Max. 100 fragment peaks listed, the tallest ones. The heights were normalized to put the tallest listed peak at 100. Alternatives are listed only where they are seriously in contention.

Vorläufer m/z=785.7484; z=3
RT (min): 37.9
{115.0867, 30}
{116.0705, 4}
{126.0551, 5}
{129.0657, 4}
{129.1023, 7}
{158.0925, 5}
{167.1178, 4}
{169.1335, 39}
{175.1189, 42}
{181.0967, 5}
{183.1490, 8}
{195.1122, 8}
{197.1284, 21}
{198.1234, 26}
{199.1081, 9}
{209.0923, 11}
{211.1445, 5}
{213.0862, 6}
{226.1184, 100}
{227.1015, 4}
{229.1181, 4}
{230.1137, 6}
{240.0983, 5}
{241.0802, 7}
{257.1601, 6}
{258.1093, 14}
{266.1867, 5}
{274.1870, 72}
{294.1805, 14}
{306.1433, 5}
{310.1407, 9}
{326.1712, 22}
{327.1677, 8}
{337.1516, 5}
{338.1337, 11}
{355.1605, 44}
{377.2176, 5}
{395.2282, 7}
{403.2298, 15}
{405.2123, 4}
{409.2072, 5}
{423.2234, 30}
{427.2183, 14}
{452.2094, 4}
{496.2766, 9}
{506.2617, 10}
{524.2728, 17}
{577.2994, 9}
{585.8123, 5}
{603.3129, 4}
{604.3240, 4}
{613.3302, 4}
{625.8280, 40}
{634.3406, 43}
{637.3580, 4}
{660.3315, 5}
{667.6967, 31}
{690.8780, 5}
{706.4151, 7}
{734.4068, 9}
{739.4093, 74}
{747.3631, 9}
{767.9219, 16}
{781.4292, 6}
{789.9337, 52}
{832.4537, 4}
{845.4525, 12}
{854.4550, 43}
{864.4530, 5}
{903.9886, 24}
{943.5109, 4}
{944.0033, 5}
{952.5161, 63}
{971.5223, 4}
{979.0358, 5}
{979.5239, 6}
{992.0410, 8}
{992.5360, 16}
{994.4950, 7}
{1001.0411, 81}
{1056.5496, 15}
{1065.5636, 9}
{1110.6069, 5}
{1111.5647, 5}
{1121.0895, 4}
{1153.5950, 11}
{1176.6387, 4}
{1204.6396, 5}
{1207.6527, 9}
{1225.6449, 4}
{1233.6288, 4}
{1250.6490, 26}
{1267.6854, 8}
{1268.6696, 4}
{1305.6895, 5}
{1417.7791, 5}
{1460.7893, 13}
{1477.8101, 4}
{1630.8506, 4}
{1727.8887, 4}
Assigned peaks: y1+ 175.1189, y2+ 274.1870, y3+ 403.2298, y6+ 660.3315, y7+ 747.3631, y11++ 585.8123, y12+ 1267.6854, y12++ 634.3406, y13++ 690.8780, y14+ 1477.8101, y14++ 739.4093, y15++ 789.9337, y16++ 854.4550, y17++ 903.9886, y18++ 952.5161, y19++ 1001.0411, y19+++ 667.6967, y20++ 1065.5636, b2+ 226.1184, b3+ 355.1605, b4+ 452.2094, y1-NH3+ 158.0925, y2-NH3+ 257.1601, y10-NH3+ 1056.5496, y11-NH3+ 1153.5950, y11-NH3++ 577.2994, y12-NH3+ 1250.6490, y12-NH3++ 625.8280, y14-NH3+ 1460.7893, y16-H2O++ 845.4525, y18-H2O++ 943.5109, y18-NH3++ 944.0033, y19-H2O++ 992.0410, y19-NH3++ 992.5360, b2-NH3+ 209.0923, b3-H2O+ 337.1516, b3-NH3+ 338.1337, a2+ 198.1234, a3+ 327.1677, AG internal 129.0657, PP-CO internal 167.1178, PV-CO internal 169.1335, TP-H2O internal 181.0967, PL-CO internal 183.1490, PP internal 195.1122, PV internal 197.1284, TP internal 199.1081, PL internal 211.1445, EP internal 227.1015, VE internal 229.1181, QE-CO internal 230.1137, QE-H2O internal 240.0983, QE internal 258.1093, PPV internal 294.1805, PVE internal 326.1712, EPPV internal 423.2234, PVET internal 427.2183, PPVET internal 524.2728, PVETPL internal 637.3580
Top candidate: PQEPPVETPLPPGLRSAGEEVR
Probability: 99%
Next best: none close
Modifications: none
Elemental formula: C103H167N29O34
Precursor error: +0.1 ppm
Intensity explained: 82%
Precursor neutral mass: 2354.223 Da

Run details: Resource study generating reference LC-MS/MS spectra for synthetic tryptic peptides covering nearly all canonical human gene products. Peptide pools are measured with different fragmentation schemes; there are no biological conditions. Fragmentation method: HCD. Source: synthetic peptides.